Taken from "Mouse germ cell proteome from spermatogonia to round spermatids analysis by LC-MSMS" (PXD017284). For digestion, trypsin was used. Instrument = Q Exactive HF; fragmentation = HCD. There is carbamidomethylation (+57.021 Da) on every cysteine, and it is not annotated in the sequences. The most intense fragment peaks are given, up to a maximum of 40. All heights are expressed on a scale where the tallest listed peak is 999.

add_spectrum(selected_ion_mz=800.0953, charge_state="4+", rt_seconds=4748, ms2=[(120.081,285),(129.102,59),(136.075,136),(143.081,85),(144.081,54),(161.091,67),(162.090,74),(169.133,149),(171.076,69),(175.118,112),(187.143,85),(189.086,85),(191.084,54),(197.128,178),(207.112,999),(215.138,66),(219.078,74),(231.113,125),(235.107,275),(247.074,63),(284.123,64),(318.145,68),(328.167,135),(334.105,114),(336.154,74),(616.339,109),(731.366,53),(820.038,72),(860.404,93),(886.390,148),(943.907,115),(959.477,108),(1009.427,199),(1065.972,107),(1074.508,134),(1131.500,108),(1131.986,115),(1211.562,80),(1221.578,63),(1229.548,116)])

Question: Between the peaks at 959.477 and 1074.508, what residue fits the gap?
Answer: With a residue mass of 115.027, aspartate (D) matches the gap of 115.031.

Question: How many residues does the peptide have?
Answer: 28 residues in total.

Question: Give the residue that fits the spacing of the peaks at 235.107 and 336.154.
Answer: Subtraction gives 101.047, which matches the residue mass of threonine (T) (101.048).

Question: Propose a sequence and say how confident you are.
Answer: SFTSMDAPVMIMN[+0.9840]GKDEMHDVEDELAQR
Confidence: firm

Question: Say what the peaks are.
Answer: {"207.112": "a2", "120.081": "imm. F", "235.107": "b2", "1009.427": "y17++", "197.128": "int(PV)", "169.133": "int(PV-CO)", "886.390": "y15++", "328.167": "int(PVM)", "1074.508": "y9", "231.113": "int(VM)", "1229.548": "y21++", "943.907": "y16++", "334.105": "int(SMD)", "175.118": "y1", "616.339": "y5", "959.477": "y8", "1131.500": "y19++", "1065.972": "y18++", "860.404": "y7", "189.086": "int(TS)", "1211.562": "y10", "336.154": "b3", "219.078": "int(SM)", "820.038": "y21+++", "171.076": "int(TS-H2O)", "318.145": "b3-H2O", "161.091": "int(TS-CO)", "284.123": "int(DAP)", "247.074": "int(MD)", "191.084": "int(SM-CO)", "731.366": "y6"}

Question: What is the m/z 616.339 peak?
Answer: The ion y5 accounts for m/z 616.339: the last 5 residues (ELAQR), charge 1+.

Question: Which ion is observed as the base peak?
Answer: m/z 207.112, ion a2, the first 2 residues (SF), charge 1+, minus CO.

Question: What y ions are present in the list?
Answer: y1, y5, y6, y7, y8, y9, y10, y15, y16, y17, y18, y19 and y21.

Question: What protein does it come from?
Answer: Gamma-adducin (Add3, Q9QYB5), residues 618 to 645.